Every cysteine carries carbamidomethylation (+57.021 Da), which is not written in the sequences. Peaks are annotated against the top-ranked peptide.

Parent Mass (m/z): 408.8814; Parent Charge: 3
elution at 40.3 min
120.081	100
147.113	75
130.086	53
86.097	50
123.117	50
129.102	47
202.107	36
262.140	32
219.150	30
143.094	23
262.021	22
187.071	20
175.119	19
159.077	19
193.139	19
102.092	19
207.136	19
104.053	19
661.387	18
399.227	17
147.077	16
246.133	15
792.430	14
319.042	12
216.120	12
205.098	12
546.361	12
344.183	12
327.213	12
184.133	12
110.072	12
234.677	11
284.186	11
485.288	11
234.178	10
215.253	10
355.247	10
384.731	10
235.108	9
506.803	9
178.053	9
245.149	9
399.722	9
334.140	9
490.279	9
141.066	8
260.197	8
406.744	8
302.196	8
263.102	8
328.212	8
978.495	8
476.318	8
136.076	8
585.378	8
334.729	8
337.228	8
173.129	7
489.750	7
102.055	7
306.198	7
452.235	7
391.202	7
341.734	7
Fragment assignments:
* 147.113 = y1
* 260.197 = y2
* 546.361 = y5
* 661.387 = y6
* 792.430 = y7
* 978.495 = y9
* 489.750 = y9 2+
* 129.102 = y1-H2O
* 130.086 = y1-NH3
* 452.235 = y8-H2O 2+
* 219.150 = a2
* 334.140 = FGE internal
* 86.097 = imm. L/I
* 102.055 = imm. E
* 104.053 = imm. M
* 120.081 = imm. F
Peptide: VFGEMDASKIK
Assignment confidence: very strong
Elemental formula: C54H89N13O17S
Calculated monoisotopic mass: 1223.6220 Da
Precursor mass error: +0.3 ppm
Share of listed intensity explained: 42%
Cleavages seen: 6 of 10
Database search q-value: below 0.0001
Protein: Glyceraldehyde-3-phosphate dehydrogenase (Esi_0378_0002, D7FZL5)
Protein positions: 75-85
Organism: Ectocarpus siliculosus
Precursor neutral mass: 1223.622 Da
Order taken from the database: V1-F2, G3-E4, A7-K9

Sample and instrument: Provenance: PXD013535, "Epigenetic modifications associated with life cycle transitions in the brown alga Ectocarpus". The sample originates from Ectocarpus siliculosus. Conditions of this sample: strain: Ec32; material: histones from isolated nuclei; extract: acid-extracted histones, SDS-PAGE gel band, protease digest. The protease used was trypsin. Recorded with HCD fragmentation (instrument: Q Exactive HF-X).